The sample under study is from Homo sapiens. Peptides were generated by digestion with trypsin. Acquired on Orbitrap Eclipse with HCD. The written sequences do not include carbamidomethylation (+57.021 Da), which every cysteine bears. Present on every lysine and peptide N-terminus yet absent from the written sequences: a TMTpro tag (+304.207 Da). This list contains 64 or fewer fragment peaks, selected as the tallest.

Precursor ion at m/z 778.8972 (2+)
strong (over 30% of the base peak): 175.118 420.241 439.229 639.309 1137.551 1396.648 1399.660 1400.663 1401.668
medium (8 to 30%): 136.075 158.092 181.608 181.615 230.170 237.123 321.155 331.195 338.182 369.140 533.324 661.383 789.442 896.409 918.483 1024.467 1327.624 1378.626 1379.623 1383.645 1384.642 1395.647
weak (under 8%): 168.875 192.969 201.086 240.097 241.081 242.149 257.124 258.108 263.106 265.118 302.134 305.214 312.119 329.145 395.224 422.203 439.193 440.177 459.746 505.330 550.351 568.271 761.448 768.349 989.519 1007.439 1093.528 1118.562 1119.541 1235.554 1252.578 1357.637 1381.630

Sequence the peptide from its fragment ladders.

From precursor m/z 778.8972 and charge 2+, the neutral mass comes to 1555.780 Da.

Beginning at water plus a proton (19.018), read the y ions from the C-terminus:
y1 175.118: +156.100 = R
y2 338.182: +163.064 = Y
y3 439.229: +101.047 = T
y4 568.271: +129.042 = E
y5 639.309: +71.038 = A
y6 768.349: +129.040 = E
y7 896.409: +128.060 = Q
y8 1024.467: +128.058 = Q
y9 1137.551: +113.084 = L/I
Gap from the last y ion to MH+: 419.24 = D with the terminal +304.21

Starting from a proton (1.007), the b series reads from the N-terminus:
b1 420.241: +419.234 = D with the terminal +304.21
b2 533.324: +113.083 = L/I
b3 661.383: +128.059 = Q
b4 789.442: +128.059 = Q
b5 918.483: +129.041 = E
b6 989.519: +71.036 = A
b7 1118.562: +129.043 = E
Last b ion to MH+ minus water: 420.21 = a stretch that the mass alone does not identify

The spectrum matches DLQQEAETYR, whose calculated mass is 1555.780 Da. The masses do not tell L from I, so that choice is not read from the ladders.

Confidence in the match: confident, 99%
Fragment matches: 136.075 [imm. Y] | 158.092 [y(1)-17] | 175.118 [y(1)] | 201.086 [int(EA)] | 237.123 [int(TY-28)] | 240.097 [int(QE-18)] | 242.149 [int(LQ)] | 257.124 [int(QQ)] | 258.108 [int(QE)] | 265.118 [int(TY)] | 302.134 [int(AET)] | 305.214 [cleaved tag] | 321.155 [y(2)-17] | 329.145 [int(QEA)] | 338.182 [y(2)] | 420.241 [b(1)] | 422.203 [y(3)-17] | 439.229 [y(3)] | 505.330 [a(2)] | 533.324 [b(2)] | 568.271 [y(4)] | 639.309 [y(5)] | 661.383 [b(3)] | 761.448 [a(4)] | 768.349 [y(6)] | 789.442 [b(4)] | 896.409 [y(7)] | 918.483 [b(5)] | 989.519 [b(6)] | 1007.439 [y(8)-17] | 1024.467 [y(8)] | 1118.562 [b(7)] | 1119.541 [y(9)-18] | 1137.551 [y(9)]